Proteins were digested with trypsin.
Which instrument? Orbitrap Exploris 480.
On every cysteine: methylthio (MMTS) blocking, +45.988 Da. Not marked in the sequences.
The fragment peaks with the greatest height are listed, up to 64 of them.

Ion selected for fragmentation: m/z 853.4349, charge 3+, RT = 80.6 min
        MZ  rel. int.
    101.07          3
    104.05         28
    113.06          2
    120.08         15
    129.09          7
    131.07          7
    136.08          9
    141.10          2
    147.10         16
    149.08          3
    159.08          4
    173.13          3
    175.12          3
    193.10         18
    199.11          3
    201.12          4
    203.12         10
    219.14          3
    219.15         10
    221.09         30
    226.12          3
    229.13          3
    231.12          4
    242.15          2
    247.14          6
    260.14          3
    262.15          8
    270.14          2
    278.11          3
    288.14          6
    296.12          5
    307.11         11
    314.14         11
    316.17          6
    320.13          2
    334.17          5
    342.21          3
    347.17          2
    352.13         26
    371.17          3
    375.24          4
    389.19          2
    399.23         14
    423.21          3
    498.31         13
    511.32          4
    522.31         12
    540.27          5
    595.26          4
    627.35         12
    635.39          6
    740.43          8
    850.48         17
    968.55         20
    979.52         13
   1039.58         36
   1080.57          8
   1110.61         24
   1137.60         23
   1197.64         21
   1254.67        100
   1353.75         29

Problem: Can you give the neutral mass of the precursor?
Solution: 2557.283 Da, the result of (m/z minus 1.00728) times 3.

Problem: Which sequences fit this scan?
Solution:
  FVSISDQFAPTDLGTESQIFISR (confidence 90%)

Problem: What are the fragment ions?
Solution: 175.12 (y1); 262.15 (y2); 375.24 (y3); 522.31 (y4); 635.39 (y5); 850.48 (y7); 979.52 (y8); 1080.57 (y9); 1137.60 (y10); 247.14 (b2); 334.17 (b3); 229.13 (b2-H2O); 316.17 (b3-H2O); 219.15 (a2); 270.14 (int. APT); 296.12 (int. PTD-H2O); 314.14 (int. PTD); 347.17 (int. QFA); 101.07 (imm. Q); 120.08 (imm. F)

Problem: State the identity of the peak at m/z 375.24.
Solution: Assignment for m/z 375.24: y3, i.e. the last 3 residues (ISR), charge 1+.

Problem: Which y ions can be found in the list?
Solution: y1, y2, y3, y4, y5, y7, y8, y9 and y10.